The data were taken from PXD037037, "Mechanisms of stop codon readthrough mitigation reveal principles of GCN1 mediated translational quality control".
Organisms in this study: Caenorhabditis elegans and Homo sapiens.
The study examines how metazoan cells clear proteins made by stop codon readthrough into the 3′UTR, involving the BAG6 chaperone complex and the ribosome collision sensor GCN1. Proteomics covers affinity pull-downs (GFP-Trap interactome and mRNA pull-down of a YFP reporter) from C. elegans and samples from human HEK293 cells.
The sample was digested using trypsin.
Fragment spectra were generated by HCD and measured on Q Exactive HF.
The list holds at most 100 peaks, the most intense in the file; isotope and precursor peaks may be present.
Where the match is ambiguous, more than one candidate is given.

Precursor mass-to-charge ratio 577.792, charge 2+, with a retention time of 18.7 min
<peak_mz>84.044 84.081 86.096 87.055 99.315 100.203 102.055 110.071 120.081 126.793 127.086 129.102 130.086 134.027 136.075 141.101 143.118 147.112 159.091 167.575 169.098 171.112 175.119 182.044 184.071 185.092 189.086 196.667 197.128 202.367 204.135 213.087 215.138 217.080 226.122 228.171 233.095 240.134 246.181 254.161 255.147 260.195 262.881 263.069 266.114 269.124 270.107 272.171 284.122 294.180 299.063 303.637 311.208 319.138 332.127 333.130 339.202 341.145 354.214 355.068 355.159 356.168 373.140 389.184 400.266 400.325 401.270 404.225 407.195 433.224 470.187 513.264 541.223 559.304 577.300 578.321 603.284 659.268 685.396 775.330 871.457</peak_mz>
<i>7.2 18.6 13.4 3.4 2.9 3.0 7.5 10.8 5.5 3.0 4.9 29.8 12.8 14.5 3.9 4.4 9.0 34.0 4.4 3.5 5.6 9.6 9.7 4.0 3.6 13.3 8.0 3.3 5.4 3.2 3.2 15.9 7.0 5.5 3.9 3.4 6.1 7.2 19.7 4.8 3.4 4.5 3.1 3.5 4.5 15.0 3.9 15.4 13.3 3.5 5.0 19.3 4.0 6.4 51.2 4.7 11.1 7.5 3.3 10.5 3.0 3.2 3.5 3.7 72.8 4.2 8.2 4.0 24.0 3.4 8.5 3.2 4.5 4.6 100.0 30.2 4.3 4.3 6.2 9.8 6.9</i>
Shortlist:
1. DPAGEAVDPRK: firm, 99%
Mods: none
Formula: C48H79N15O18
Bond coverage: 7 of 10
Protein match: Zinc finger CCHC domain-containing protein 3 (ZCCHC3, Q9NUD5)
Residues: 103-113
Organism: Homo sapiens
Observed mass: 1153.569 Da
Order taken from the database: D1-P2, V7-D8, P9-R10
Assigned peaks: 147.112: y1, 400.266: y3, 685.396: y6, 871.457: y8, 213.087: b2, 284.122: b3, 341.145: b4, 470.187: b5, 541.223: b6, 129.102: y1-H2O, 130.086: y1-NH3, 266.114: b3-H2O, 185.092: a2, 355.159: int PAGE, 84.044: Imm-E-H2O, 84.081: Imm-K-NH3, 102.055: Imm-E, 401.270: y3 isotope